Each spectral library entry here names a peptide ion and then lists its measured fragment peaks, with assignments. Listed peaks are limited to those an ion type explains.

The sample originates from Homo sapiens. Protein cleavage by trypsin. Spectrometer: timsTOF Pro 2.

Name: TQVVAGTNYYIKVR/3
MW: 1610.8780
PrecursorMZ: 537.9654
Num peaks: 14
329.180 7 b3
402.286 10 y3
515.366 39 y4
548.795 21 y9-NH3²⁺
583.827 6 y10-H2O²⁺
678.426 87 y5
841.493 35 y6
938.509 21 y7-NH3
955.530 30 y7
1056.579 12 y8
1113.594 90 y9
1167.621 31 y10-NH3
1184.645 100 y10
1283.700 62 y11
Probability correct: 99%

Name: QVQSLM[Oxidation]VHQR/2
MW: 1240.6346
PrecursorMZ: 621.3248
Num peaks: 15
303.179 8 y2
338.181 10 b3-H2O
356.193 13 b3
434.726 10 y7-H2O²⁺
440.238 21 y3
443.231 13 b4
539.307 22 y4
548.288 11 y9-H2O²⁺
686.343 30 y5
799.421 33 y6
802.418 7 b7
886.453 66 y7
1014.514 100 y8
1049.584 20 y9-CH4SO
1113.572 23 y9
Probability correct: 99%